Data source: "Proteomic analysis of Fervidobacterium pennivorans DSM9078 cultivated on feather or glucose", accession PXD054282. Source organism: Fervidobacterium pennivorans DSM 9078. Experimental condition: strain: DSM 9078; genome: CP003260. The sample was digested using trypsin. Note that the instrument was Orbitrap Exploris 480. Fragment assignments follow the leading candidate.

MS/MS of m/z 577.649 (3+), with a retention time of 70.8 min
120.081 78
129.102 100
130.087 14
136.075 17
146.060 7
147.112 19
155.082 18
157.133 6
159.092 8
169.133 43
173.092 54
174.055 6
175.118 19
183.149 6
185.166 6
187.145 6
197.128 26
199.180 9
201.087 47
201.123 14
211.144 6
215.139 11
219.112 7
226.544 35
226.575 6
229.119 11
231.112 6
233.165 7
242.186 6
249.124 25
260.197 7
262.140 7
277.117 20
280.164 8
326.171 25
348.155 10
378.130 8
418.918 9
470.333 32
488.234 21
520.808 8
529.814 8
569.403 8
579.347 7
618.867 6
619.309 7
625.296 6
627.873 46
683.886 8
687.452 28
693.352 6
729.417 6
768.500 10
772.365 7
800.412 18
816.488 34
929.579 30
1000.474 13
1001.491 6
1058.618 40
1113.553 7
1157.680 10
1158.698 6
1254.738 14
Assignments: 120.081 is F immonium, 173.092 is a2, 201.087 is b2, 627.873 is y11^2+, 169.133 is int PV-28, 1058.618 is y9, 816.488 is y7, 929.579 is y8, 687.452 is y6, 197.128 is int PV, 249.124 is int EF-28, 326.171 is int EPV, 277.117 is int EF, 175.118 is y1, 201.123 is int VE-28, 1254.738 is y11, 215.139 is int TI, 229.119 is int VE, 1157.680 is y10, 348.155 is b3, 529.814 is y9^2+, 683.886 is y12-17^2+, 520.808 is y9-18^2+, 579.347 is y10^2+, 242.186 is int IK, 187.145 is int TI-28, 618.867 is y11-18^2+
Sequence: AEFEPVELEGTIIKR 0.99
Calculated monoisotopic mass: 1729.9251 Da | Backbone bonds with an ion: 9 of 14 | Protein's organism: Fervidobacterium pennivorans | Measured neutral mass: 1729.925 Da | Cleavage: one end was not made by the enzyme